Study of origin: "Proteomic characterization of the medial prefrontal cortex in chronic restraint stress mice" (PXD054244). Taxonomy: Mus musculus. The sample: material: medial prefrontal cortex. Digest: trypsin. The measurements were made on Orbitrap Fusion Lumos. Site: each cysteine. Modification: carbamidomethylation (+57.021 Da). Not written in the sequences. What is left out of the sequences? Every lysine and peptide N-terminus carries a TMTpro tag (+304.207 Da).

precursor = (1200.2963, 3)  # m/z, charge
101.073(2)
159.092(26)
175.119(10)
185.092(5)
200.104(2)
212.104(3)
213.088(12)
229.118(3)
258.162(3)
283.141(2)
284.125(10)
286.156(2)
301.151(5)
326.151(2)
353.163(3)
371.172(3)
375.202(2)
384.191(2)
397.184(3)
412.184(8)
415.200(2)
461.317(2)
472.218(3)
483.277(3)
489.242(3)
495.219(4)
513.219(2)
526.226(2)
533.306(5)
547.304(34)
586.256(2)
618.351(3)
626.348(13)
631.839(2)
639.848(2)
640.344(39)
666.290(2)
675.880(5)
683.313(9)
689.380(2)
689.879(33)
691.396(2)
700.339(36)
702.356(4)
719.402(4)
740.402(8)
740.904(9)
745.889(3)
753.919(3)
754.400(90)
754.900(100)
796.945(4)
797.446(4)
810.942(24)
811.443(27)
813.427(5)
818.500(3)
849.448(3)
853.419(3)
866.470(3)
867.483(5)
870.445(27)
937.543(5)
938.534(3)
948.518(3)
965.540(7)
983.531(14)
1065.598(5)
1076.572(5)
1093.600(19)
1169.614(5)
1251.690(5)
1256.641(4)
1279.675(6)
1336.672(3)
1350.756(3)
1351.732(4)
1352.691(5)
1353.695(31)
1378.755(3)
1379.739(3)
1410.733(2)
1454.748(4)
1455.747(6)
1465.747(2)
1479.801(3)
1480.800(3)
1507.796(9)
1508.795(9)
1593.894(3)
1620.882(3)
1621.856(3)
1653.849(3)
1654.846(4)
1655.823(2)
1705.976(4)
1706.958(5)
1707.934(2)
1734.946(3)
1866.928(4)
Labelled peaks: [(175.12, "y(1) +R"), (375.20, "y(3) +AE"), (489.24, "y(4) +N"), (700.34, "y(6) +PN"), (813.43, "y(7) +L"), (870.45, "y(8) +G"), (983.53, "y(9) +L"), (1169.61, "y(10) +W"), (1256.64, "y(11) +S"), (1353.70, "y(12) +P"), (1454.75, "y(13) +T"), (1653.85, "y(15) +AQ"), (461.32, "b(1) +R"), (719.40, "b(3) +EE"), (866.47, "b(4) +F"), (965.54, "b(5) +V"), (483.28, "b(5)²⁺"), (1093.60, "b(6) +Q"), (547.30, "b(6)²⁺"), (1279.68, "b(7) +W"), (640.34, "b(7)²⁺"), (1378.76, "b(8) +V"), (689.88, "b(8)²⁺"), (1507.80, "b(9) +E"), (754.40, "b(9)²⁺"), (1620.88, "b(10) +L"), (810.94, "b(10)²⁺"), (867.48, "b(11)²⁺ +L"), (286.16, "y(2)-H2O"), (472.22, "y(4)-NH3"), (586.26, "y(5)-NH3"), (683.31, "y(6)-NH3"), (853.42, "y(8)-NH3"), (1336.67, "y(12)-NH3"), (849.45, "b(4)-NH3"), (948.52, "b(5)-NH3"), (1076.57, "b(6)-NH3"), (745.89, "b(9)-NH3²⁺"), (937.54, "a(5)"), (1065.60, "a(6)"), (1251.69, "a(7)"), (1350.76, "a(8)"), (1479.80, "a(9)"), (185.09, "int. PS"), (200.10, "int. AQ"), (212.10, "int. PN"), (213.09, "int. PD"), (229.12, "int. VE"), (283.14, "int. AQT-H2O"), (284.13, "int. PDA"), (301.15, "int. AQT"), (353.16, "int. PSW-H2O"), (371.17, "int. PSW"), (397.18, "int. PNNA"), (412.18, "int. PDAQ"), (415.20, "int. WVE"), (526.23, "int. PNNAE"), (159.09, "imm. W"), (754.90, "b(9)²⁺+i"), (811.44, "b(10)²⁺+i"), (1455.75, "y(13)+i"), (1480.80, "a(9)+i"), (1508.80, "b(9)+i"), (1654.85, "y(15)+i")]
Candidate: REEFVQWVELLPDAQTPSWLGLPNNAER
Est. probability: 99%
Calculated monoisotopic mass: 3597.8541 Da
Mass error: +3.6 ppm
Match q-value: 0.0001
Protein: Cytoplasmic dynein 1 heavy chain 1 (Dync1h1, Q9JHU4)
Organism: Mus musculus
Neutral mass: 3597.867 Da
Stretches of unproven order: P12-D13, A14-Q15, P23-N24, A26-E27